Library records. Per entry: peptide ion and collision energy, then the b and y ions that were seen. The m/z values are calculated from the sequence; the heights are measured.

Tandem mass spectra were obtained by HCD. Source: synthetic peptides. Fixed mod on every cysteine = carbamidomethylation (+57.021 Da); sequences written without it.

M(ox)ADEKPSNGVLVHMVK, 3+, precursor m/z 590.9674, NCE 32
* m/z=147.1128, relInt=270, annotation=y1
* m/z=219.0798, relInt=340, annotation=b2
* m/z=246.1812, relInt=240, annotation=y2
* m/z=257.6440, relInt=50, annotation=y4 2+
* m/z=307.1782, relInt=70, annotation=y5 2+
* m/z=334.1067, relInt=120, annotation=b3
* m/z=363.7202, relInt=210, annotation=y6 2+
* m/z=377.2217, relInt=260, annotation=y3
* m/z=413.2544, relInt=60, annotation=y7 2+
* m/z=441.7651, relInt=60, annotation=y8 2+
* m/z=463.1493, relInt=120, annotation=b4
* m/z=473.7004, relInt=170, annotation=b9 2+
* m/z=498.7866, relInt=40, annotation=y9 2+
* m/z=514.2806, relInt=549, annotation=y4
* m/z=523.2346, relInt=90, annotation=b10 2+
* m/z=542.3026, relInt=40, annotation=y10 2+
* m/z=579.7766, relInt=70, annotation=b11 2+
* m/z=590.8290, relInt=480, annotation=y11 2+
* m/z=613.3490, relInt=509, annotation=y5
* m/z=629.3108, relInt=60, annotation=b12 2+
* m/z=654.8765, relInt=170, annotation=y12 2+
* m/z=697.8403, relInt=120, annotation=b13 2+
* m/z=719.3978, relInt=180, annotation=y13 2+
* m/z=726.4331, relInt=999, annotation=y6
* m/z=763.3605, relInt=60, annotation=b14 2+
* m/z=775.3291, relInt=20, annotation=b7
* m/z=776.9113, relInt=330, annotation=y14 2+
* m/z=812.4298, relInt=220, annotation=y15 2+
* m/z=825.5015, relInt=110, annotation=y7
* m/z=882.5229, relInt=180, annotation=y8
* m/z=889.3720, relInt=20, annotation=b8
* m/z=946.3935, relInt=150, annotation=b9
* m/z=996.5659, relInt=70, annotation=y9
* m/z=1045.4619, relInt=60, annotation=b10
* m/z=1083.5979, relInt=70, annotation=y10
* m/z=1158.5459, relInt=30, annotation=b11
* m/z=1180.6506, relInt=370, annotation=y11
* m/z=1257.6144, relInt=40, annotation=b12

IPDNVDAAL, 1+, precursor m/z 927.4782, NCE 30
* m/z=211.1441, relInt=174, annotation=b2
* m/z=326.1711, relInt=174, annotation=b3
* m/z=440.2140, relInt=840, annotation=b4
* m/z=539.2824, relInt=840, annotation=b5
* m/z=654.3093, relInt=999, annotation=b6
* m/z=725.3464, relInt=428, annotation=b7
* m/z=796.3835, relInt=412, annotation=b8
* m/z=814.3941, relInt=476, annotation=y8

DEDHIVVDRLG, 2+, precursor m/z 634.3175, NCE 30
* m/z=189.1234, relInt=10, annotation=y2
* m/z=245.0768, relInt=40, annotation=b2
* m/z=345.2245, relInt=150, annotation=y3
* m/z=386.2398, relInt=20, annotation=y7 2+
* m/z=454.7693, relInt=280, annotation=y8 2+
* m/z=460.2514, relInt=120, annotation=y4
* m/z=497.1627, relInt=599, annotation=b4
* m/z=512.2827, relInt=250, annotation=y9 2+
* m/z=540.2595, relInt=150, annotation=b9 2+
* m/z=559.3198, relInt=320, annotation=y5
* m/z=576.8040, relInt=80, annotation=y10 2+
* m/z=596.8015, relInt=80, annotation=b10 2+
* m/z=610.2467, relInt=330, annotation=b5
* m/z=658.3882, relInt=999, annotation=y6
* m/z=709.3151, relInt=140, annotation=b6
* m/z=771.4723, relInt=490, annotation=y7
* m/z=808.3835, relInt=50, annotation=b7
* m/z=908.5312, relInt=60, annotation=y8
* m/z=923.4105, relInt=40, annotation=b8
* m/z=1023.5582, relInt=40, annotation=y9

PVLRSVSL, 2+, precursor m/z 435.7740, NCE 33
* m/z=132.1019, relInt=190, annotation=y1
* m/z=197.1284, relInt=150, annotation=b2
* m/z=219.1339, relInt=190, annotation=y2
* m/z=233.6604, relInt=30, annotation=b4 2+
* m/z=277.1765, relInt=100, annotation=b5 2+
* m/z=310.2125, relInt=10, annotation=b3
* m/z=326.7107, relInt=60, annotation=b6 2+
* m/z=370.2267, relInt=70, annotation=b7 2+
* m/z=466.3136, relInt=40, annotation=b4
* m/z=553.3456, relInt=120, annotation=b5
* m/z=561.3355, relInt=210, annotation=y5
* m/z=652.4141, relInt=170, annotation=b6
* m/z=674.4196, relInt=999, annotation=y6
* m/z=739.4461, relInt=130, annotation=b7
* m/z=773.4880, relInt=709, annotation=y7

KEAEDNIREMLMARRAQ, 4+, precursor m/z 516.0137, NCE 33
* m/z=147.0764, relInt=210, annotation=y1
* m/z=201.1225, relInt=20, annotation=y5 3+
* m/z=258.1448, relInt=20, annotation=b2
* m/z=488.7626, relInt=50, annotation=y8 2+
* m/z=496.9344, relInt=230, annotation=y12 3+
* m/z=535.2767, relInt=90, annotation=y13 3+
* m/z=543.2647, relInt=20, annotation=b9 2+
* m/z=553.2839, relInt=50, annotation=y9 2+
* m/z=578.2909, relInt=60, annotation=y14 3+
* m/z=601.9699, relInt=679, annotation=y15 3+
* m/z=631.3344, relInt=10, annotation=y10 2+
* m/z=638.9927, relInt=140, annotation=b16 3+
* m/z=644.9841, relInt=999, annotation=y16 3+
* m/z=665.3270, relInt=10, annotation=b11 2+

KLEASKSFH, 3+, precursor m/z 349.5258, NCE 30
* m/z=156.0768, relInt=999, annotation=y1
* m/z=259.6397, relInt=60, annotation=y4 2+
* m/z=303.1452, relInt=220, annotation=y2
* m/z=338.6743, relInt=120, annotation=y6 2+
* m/z=371.2289, relInt=40, annotation=b3
* m/z=390.1772, relInt=470, annotation=y3
* m/z=403.1956, relInt=90, annotation=y7 2+
* m/z=459.7376, relInt=160, annotation=y8 2+
* m/z=518.2722, relInt=130, annotation=y4
* m/z=605.3042, relInt=150, annotation=y5
* m/z=676.3413, relInt=290, annotation=y6
* m/z=805.3839, relInt=120, annotation=y7

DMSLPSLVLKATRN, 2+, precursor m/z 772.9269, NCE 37
* m/z=133.0608, relInt=50, annotation=y1
* m/z=247.0747, relInt=569, annotation=b2
* m/z=289.1619, relInt=20, annotation=y2
* m/z=334.1067, relInt=579, annotation=b3
* m/z=390.2096, relInt=60, annotation=y3
* m/z=401.2507, relInt=20, annotation=y7 2+
* m/z=447.1908, relInt=20, annotation=b4
* m/z=457.7927, relInt=40, annotation=y8 2+
* m/z=461.2467, relInt=200, annotation=y4
* m/z=501.3087, relInt=60, annotation=y9 2+
* m/z=549.8351, relInt=350, annotation=y10 2+
* m/z=589.3416, relInt=220, annotation=y5
* m/z=606.3771, relInt=30, annotation=y11 2+
* m/z=649.8932, relInt=10, annotation=y12 2+
* m/z=702.4257, relInt=310, annotation=y6
* m/z=801.4941, relInt=220, annotation=y7
* m/z=914.5782, relInt=90, annotation=y8
* m/z=1001.6102, relInt=140, annotation=y9
* m/z=1098.6630, relInt=999, annotation=y10
* m/z=1211.7471, relInt=40, annotation=y11
* m/z=1298.7791, relInt=40, annotation=y12

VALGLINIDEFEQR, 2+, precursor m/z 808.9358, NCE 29
* m/z=171.1128, relInt=330, annotation=b2
* m/z=175.1190, relInt=70, annotation=y1
* m/z=284.1969, relInt=320, annotation=b3
* m/z=303.1775, relInt=150, annotation=y2
* m/z=341.2183, relInt=529, annotation=b4
* m/z=432.2201, relInt=100, annotation=y3
* m/z=454.3024, relInt=519, annotation=b5
* m/z=525.7462, relInt=10, annotation=y8 2+
* m/z=567.3865, relInt=120, annotation=b6
* m/z=579.2885, relInt=130, annotation=y4
* m/z=582.2882, relInt=30, annotation=y9 2+
* m/z=638.8303, relInt=10, annotation=y10 2+
* m/z=667.3409, relInt=20, annotation=y11 2+
* m/z=681.4294, relInt=60, annotation=b7
* m/z=708.3311, relInt=180, annotation=y5
* m/z=723.8830, relInt=130, annotation=y12 2+
* m/z=759.4016, relInt=20, annotation=y13 2+
* m/z=794.5134, relInt=50, annotation=b8
* m/z=823.3581, relInt=539, annotation=y6
* m/z=936.4421, relInt=250, annotation=y7
* m/z=1050.4851, relInt=999, annotation=y8
* m/z=1163.5691, relInt=709, annotation=y9
* m/z=1276.6532, relInt=120, annotation=y10
* m/z=1333.6747, relInt=320, annotation=y11
* m/z=1446.7587, relInt=60, annotation=y12

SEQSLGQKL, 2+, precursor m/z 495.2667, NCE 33
* m/z=132.1019, relInt=110, annotation=y1
* m/z=217.0819, relInt=999, annotation=b2
* m/z=260.1969, relInt=779, annotation=y2
* m/z=279.6841, relInt=20, annotation=y5 2+
* m/z=345.1405, relInt=220, annotation=b3
* m/z=387.2294, relInt=40, annotation=y7 2+
* m/z=388.2554, relInt=70, annotation=y3
* m/z=432.1725, relInt=160, annotation=b4
* m/z=445.2769, relInt=889, annotation=y4
* m/z=545.2566, relInt=50, annotation=b5
* m/z=558.3610, relInt=370, annotation=y5
* m/z=602.2780, relInt=30, annotation=b6
* m/z=645.3930, relInt=989, annotation=y6
* m/z=730.3366, relInt=20, annotation=b7
* m/z=773.4516, relInt=609, annotation=y7
* m/z=858.4316, relInt=10, annotation=b8
* m/z=902.4942, relInt=50, annotation=y8

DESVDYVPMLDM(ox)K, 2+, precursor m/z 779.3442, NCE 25
* m/z=147.1128, relInt=10, annotation=y1
* m/z=245.0768, relInt=170, annotation=b2
* m/z=294.1482, relInt=60, annotation=y2
* m/z=332.1089, relInt=160, annotation=b3
* m/z=409.1751, relInt=60, annotation=y3
* m/z=431.1772, relInt=50, annotation=b4
* m/z=522.2592, relInt=50, annotation=y4
* m/z=546.2042, relInt=70, annotation=b5
* m/z=564.2592, relInt=30, annotation=y9 2+
* m/z=709.2675, relInt=90, annotation=b6
* m/z=750.3525, relInt=999, annotation=y6
* m/z=808.3359, relInt=90, annotation=b7
* m/z=849.4209, relInt=230, annotation=y7
* m/z=1012.4842, relInt=160, annotation=y8
* m/z=1127.5111, relInt=460, annotation=y9
* m/z=1226.5796, relInt=100, annotation=y10
* m/z=1313.6116, relInt=80, annotation=y11